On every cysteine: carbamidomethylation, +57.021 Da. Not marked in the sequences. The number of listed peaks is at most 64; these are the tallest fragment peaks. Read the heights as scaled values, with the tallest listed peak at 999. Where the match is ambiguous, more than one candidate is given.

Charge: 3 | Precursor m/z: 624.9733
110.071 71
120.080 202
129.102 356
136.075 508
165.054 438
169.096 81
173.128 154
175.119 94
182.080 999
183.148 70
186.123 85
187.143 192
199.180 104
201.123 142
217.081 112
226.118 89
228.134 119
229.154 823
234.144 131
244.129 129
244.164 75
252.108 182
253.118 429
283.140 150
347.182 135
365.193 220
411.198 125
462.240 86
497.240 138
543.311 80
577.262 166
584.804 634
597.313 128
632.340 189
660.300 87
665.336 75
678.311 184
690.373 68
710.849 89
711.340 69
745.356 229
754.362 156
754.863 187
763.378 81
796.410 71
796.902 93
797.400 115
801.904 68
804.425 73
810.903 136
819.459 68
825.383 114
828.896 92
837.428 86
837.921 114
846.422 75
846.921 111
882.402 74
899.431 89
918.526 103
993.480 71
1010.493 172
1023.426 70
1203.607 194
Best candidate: KDFADTFGKPANQSLAY, probability 0.99
Molecular formula: C85H125N21O27
Monoisotopic mass: 1871.9054 Da
Explained intensity: 48%
Backbone bonds with an ion: 10 of 16
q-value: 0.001
Measured neutral mass: 1871.898 Da
Peak annotations:
120.080: immonium F
136.075: immonium Y
169.096: int PA
173.128: int SL-CO
182.080: y1
186.123: int GK
201.123: int SL
217.081: int DT
226.118: b2-H2O
244.129: b2
253.118: y2
283.140: int PAN
411.198: int PANQ
497.240: b9-NH3 2+
577.262: b5
660.300: b6-H2O
678.311: b6
710.849: b13 2+
745.356: b14-H2O 2+
754.362: b14 2+
754.863: b14 2+ M+1
801.904: b15-H2O 2+
810.903: b15 2+
825.383: b7
846.422: b16 2+
846.921: b16 2+ M+1
882.402: b8
1010.493: b9

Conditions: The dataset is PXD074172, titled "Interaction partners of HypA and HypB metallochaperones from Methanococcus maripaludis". Derived from Methanococcus maripaludis. Strep-tagged bait proteins purified on Strep-Tactin resin; bait-containing fractions combined and processed (some as gel bands); LC-MS/MS on Orbitrap Fusion Lumos. The sample: material: Strep-Tactin affinity-purified protein complexes. Proteins were cut into peptides with trypsin. Instrument for these spectra: Orbitrap Fusion Lumos.